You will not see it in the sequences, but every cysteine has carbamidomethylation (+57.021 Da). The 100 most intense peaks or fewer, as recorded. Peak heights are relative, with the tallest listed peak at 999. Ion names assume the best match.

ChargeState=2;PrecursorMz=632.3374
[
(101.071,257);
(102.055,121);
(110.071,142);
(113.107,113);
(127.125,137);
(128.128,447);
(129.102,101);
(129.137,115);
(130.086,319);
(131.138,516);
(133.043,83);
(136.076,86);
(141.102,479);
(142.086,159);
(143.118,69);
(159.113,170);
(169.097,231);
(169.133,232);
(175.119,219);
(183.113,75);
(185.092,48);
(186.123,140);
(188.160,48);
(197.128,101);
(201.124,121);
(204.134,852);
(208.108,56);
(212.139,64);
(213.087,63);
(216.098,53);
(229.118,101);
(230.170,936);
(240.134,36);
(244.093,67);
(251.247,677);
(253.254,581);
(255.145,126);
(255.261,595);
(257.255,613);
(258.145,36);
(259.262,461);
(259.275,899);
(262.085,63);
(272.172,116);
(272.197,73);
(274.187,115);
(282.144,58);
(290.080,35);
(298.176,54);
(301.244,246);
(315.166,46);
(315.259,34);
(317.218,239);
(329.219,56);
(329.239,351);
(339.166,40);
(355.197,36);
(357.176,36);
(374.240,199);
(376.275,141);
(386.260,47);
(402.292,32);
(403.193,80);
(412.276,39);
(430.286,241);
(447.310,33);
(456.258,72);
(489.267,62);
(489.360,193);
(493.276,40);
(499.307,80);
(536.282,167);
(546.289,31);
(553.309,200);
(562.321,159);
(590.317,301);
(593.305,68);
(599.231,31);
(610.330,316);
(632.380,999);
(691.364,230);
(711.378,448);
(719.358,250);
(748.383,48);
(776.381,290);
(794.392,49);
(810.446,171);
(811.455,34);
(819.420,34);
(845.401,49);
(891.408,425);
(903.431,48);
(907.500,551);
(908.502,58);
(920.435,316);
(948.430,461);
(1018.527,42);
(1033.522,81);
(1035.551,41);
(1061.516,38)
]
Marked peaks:
y1 +R: 175.119
y2 +P: 272.172
y4 +PS: 456.258
y6 +GP: 610.330
y8 +VT: 810.446
y9 +P: 907.500
y10 +Q: 1035.551
b2 +LD: 229.118
b3 +Q: 357.176
y2-NH3: 255.145
y6-NH3: 593.305
y10-NH3: 1018.527
b3-H2O: 339.166
a2: 201.124
Q immonium: 101.071
y8 M+1: 811.455
y9 M+1: 908.502
Matches:
1. LDQPVTGPPSPR: almost certain
Mods: none
Calculated monoisotopic mass: 1262.6619 Da
Matched intensity: 12%
Backbone bonds with an ion: 7 of 11
Protein: Coiled-coil domain-containing protein 6 (MGAL_10B034825, A0A8B6BTM7)
Protein positions: 208-219
Precursor neutral mass: 1262.660 Da
Order taken from the database: L1-D2, V5-T6, G7-P8, P9-S10

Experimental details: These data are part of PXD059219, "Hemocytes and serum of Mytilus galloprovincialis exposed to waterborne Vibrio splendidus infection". The sample is from Mytilus galloprovincialis. Sample details: run type: fraction series; material: hemocytes; tmt mix: 5 control and 5 Vibrio splendidus infected pools; fraction: high pH fraction 1. Proteolysis was carried out with trypsin. The spectra were recorded on LTQ Orbitrap Elite.